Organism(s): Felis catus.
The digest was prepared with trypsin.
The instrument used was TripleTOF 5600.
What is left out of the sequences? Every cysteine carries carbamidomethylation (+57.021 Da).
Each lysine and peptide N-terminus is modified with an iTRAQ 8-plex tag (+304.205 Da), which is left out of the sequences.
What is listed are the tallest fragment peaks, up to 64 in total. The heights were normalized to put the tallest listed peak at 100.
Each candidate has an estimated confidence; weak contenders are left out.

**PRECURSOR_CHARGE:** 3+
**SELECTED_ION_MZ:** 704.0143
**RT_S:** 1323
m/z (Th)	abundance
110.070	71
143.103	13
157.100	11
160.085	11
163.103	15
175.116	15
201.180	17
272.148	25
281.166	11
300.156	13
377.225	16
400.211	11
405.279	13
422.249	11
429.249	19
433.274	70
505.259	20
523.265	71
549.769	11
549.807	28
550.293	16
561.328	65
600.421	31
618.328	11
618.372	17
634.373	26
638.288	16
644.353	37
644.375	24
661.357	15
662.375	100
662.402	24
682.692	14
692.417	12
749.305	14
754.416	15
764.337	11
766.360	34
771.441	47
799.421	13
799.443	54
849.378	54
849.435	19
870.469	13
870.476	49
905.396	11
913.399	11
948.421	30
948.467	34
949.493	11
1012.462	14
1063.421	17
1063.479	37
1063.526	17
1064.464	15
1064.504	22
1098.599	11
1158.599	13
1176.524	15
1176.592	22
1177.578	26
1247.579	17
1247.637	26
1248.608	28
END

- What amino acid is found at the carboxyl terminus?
  Arginine, R.

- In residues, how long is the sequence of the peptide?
  The peptide is 15 residues long.

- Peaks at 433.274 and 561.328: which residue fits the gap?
  Delta = 128.054; match: glutamine (Q) (residue mass 128.059).

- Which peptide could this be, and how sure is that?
  #1 QQTHALDVM[Oxidation]QDSFNR	0.99

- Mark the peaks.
  y1 (175.116) | y4 (523.265) | y5 (638.288) | y6 (766.360) | y7 (913.399) | y8 (1012.462) | b1 (433.274) | b2 (561.328) | b3 (662.375) | b4 (799.443) | b5 (870.476) | b7 (1098.599) | b7 2+ (549.807) | y4-H2O (505.259) | y9-CH4SO (1063.479) | b3-H2O (644.375) | a1 (405.279) | a3 (634.373) | a4 (771.441) | internal ALD (300.156) | imm H (110.070)

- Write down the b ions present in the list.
  b1, b2, b3, b4, b5 and b7.

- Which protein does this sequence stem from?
  Clusterin (CLU, A0ABI7ZKA1), residues 178 to 192.